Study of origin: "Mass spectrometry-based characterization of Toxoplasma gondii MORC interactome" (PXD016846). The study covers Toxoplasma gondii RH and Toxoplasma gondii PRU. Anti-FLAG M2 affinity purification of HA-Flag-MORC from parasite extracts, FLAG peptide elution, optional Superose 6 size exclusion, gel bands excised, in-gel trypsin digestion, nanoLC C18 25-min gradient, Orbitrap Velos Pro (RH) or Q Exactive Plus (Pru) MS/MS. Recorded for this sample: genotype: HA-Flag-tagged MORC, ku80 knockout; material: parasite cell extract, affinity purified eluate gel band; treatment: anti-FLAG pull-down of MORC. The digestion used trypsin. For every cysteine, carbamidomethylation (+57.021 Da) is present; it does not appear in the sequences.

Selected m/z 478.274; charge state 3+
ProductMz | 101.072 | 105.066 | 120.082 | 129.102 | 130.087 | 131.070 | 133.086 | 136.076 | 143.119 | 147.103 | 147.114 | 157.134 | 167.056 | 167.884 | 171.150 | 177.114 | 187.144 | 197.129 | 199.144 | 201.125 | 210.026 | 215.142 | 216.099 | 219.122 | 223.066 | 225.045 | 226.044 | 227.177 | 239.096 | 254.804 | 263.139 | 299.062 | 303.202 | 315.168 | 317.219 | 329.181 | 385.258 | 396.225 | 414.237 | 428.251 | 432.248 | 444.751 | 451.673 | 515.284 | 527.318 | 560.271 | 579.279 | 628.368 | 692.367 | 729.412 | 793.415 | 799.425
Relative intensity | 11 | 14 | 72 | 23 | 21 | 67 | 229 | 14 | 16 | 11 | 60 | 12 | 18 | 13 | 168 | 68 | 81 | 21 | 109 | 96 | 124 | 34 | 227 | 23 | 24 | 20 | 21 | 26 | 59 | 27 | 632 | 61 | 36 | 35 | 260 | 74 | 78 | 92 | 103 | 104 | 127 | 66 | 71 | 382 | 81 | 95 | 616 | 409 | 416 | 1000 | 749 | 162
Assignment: VVSQLLTLM[Oxidation]DGLK, 0.99
Modified residues: oxidation on M9
Formula: C63H113N15O20S
Calculated monoisotopic mass: 1431.8007 Da
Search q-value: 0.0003
Measured neutral mass: 1431.800 Da
Order not fixed by the main ion series: S3-Q4, G11-L12
What each peak is:
101.072,Imm-Q
129.102,y1-H2O
130.087,y1-NH3
147.114,y1
171.150,a2
199.144,b2
315.168,internal VSQ
317.219,y3
329.181,internal SQL
396.225,b4-H2O
414.237,b4
428.251,internal VSQL
432.248,y4
444.751,y8-H2O 2+
515.284,y5-CH4SO
527.318,b5
579.279,y5
628.368,y6-CH4SO
692.367,y6
729.412,y7-CH4SO
793.415,y7